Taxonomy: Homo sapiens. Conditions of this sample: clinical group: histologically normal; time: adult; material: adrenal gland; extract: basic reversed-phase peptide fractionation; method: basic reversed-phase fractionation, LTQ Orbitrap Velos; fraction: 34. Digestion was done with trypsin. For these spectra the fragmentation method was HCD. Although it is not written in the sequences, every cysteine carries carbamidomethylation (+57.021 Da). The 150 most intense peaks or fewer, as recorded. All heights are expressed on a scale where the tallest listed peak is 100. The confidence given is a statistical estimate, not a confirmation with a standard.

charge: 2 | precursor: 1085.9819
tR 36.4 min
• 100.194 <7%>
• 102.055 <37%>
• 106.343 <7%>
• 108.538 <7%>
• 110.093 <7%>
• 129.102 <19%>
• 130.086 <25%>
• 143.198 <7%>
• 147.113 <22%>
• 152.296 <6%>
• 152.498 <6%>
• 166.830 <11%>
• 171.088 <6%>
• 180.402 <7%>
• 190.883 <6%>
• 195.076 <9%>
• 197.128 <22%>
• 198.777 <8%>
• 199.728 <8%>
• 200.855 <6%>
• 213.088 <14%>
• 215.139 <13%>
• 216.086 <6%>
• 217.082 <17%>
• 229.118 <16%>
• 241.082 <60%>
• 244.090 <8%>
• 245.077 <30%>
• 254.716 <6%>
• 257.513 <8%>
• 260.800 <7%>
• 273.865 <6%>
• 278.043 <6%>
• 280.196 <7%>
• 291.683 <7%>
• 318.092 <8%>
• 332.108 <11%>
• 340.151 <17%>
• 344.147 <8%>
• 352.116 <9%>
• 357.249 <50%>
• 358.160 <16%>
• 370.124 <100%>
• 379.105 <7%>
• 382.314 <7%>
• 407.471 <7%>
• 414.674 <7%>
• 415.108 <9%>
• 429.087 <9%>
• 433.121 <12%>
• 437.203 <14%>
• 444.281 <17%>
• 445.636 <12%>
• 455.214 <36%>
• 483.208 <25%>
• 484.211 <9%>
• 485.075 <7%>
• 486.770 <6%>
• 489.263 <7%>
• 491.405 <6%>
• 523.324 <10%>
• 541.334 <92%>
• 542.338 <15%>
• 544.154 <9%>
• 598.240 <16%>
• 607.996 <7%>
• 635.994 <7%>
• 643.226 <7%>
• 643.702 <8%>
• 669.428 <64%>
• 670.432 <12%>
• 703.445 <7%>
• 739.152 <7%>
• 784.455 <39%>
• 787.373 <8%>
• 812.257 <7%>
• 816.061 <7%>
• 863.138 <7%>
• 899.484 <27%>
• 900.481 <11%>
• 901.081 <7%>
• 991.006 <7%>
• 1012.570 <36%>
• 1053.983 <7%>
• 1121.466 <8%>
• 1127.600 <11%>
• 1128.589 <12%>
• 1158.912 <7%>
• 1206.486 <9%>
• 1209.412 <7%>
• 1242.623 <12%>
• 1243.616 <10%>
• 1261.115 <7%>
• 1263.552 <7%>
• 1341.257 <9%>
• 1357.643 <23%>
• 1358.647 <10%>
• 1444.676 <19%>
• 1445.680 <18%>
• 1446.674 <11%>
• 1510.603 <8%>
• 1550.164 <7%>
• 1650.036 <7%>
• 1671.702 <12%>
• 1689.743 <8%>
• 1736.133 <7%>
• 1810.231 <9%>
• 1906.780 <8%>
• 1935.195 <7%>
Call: (pyro)-QEEIDESDDDLDDKPSPIK
ID confidence: 99%
Modifications: cyclisation to pyroglutamate on the N-terminus | Calculated mass: 2169.9437 Da | Explained intensity: 65% | Bond coverage: 16 of 18 | Protein: Arf-GAP with SH3 domain, ANK repeat and PH domain-containing protein 1 (ASAP1, Q9ULH1) | Location: 711-729 | Taxon: Homo sapiens | Observed mass: 2169.949 Da | Residues the ladder does not order: Q1-E2, P17-I18
Fragment matches: 102.055 imm. E, 129.102 y1-H2O, 130.086 y1-NH3, 147.113 y1, 213.088 a2, 217.082 int. ES, 229.118 int. ID, 241.082 b2, 245.077 int. DE, 318.092 int. SDD, 332.108 int. DES, 340.151 int. EID-H2O, 344.147 int. DDL, 352.116 b3-H2O, 357.249 y3, 358.160 int. EID, 370.124 b3, 433.121 int. SDDD, 444.281 y4, 455.214 a4, 483.208 b4, 484.211 b4 isotope, 523.324 y5-H2O, 541.334 y5, 542.338 y5 isotope, 598.240 b5, 669.428 y6, 670.432 y6 isotope, 784.455 y7, 899.484 y8, 900.481 y8 isotope, 1012.570 y9, 1127.600 y10, 1242.623 y11, 1243.616 y11 isotope, 1357.643 y12, 1358.647 y12 isotope, 1444.676 y13, 1445.680 y13 isotope, 1446.674 y13 2nd isotope